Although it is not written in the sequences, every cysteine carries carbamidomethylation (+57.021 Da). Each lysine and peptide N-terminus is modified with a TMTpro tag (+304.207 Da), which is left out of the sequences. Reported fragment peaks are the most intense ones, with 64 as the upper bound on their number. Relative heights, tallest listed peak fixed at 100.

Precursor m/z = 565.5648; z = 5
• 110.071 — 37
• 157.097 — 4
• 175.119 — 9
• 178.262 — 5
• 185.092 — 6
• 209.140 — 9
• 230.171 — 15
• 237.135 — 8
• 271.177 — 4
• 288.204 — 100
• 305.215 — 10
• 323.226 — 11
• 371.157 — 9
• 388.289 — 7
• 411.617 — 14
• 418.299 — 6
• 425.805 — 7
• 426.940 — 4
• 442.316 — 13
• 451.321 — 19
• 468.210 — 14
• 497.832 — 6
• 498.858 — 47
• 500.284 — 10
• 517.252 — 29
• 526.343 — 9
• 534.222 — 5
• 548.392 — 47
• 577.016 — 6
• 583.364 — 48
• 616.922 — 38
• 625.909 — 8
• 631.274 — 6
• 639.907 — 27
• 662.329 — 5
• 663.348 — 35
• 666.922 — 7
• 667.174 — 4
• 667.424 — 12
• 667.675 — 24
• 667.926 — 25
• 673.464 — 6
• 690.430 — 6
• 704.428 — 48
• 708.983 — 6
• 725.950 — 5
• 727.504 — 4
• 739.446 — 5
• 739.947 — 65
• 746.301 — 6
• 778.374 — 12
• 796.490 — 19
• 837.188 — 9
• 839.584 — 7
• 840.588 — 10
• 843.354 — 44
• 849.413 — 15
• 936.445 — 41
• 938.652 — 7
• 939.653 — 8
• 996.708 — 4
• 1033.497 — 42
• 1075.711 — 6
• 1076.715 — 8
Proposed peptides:
1. LKGSGNLEAIHVIKK (confidence 0.99)
Modified residues: only the fixed ones
Precursor mass error: +0.9 ppm
Intensity explained: 46%
Cleavages seen: 13 of 14
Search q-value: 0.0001
Protein: T-complex protein 1 subunit beta (Cct2, P80314)
Protein positions: 190-204
Precursor neutral mass: 2822.788 Da
Order not shown by the fragments: G3-S4
Peak labels: 110.07 -> immonium H | 209.14 -> internal HV-CO | 237.14 -> internal HV | 305.22 -> whole tag | 411.62 -> y5+++ | 418.30 -> b1 | 425.81 -> b2++ | 442.32 -> y2++ | 451.32 -> y1 | 497.83 -> b4++ | 498.86 -> y3++ | 526.34 -> b5++ | 548.39 -> y4++ | 577.02 -> b11+++ | 583.36 -> b6++ | 616.92 -> y5++ | 639.91 -> b7++ | 673.46 -> y6++ | 704.43 -> b8++ | 708.98 -> y7++ | 739.95 -> b9++ | 796.49 -> b10++ | 996.71 -> y3

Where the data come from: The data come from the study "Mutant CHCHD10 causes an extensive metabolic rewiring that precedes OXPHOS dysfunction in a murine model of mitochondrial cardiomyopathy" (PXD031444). Origin (species): Mus musculus. Cleavage enzyme: trypsin. Instrument: Orbitrap Fusion Lumos; fragmentation: HCD.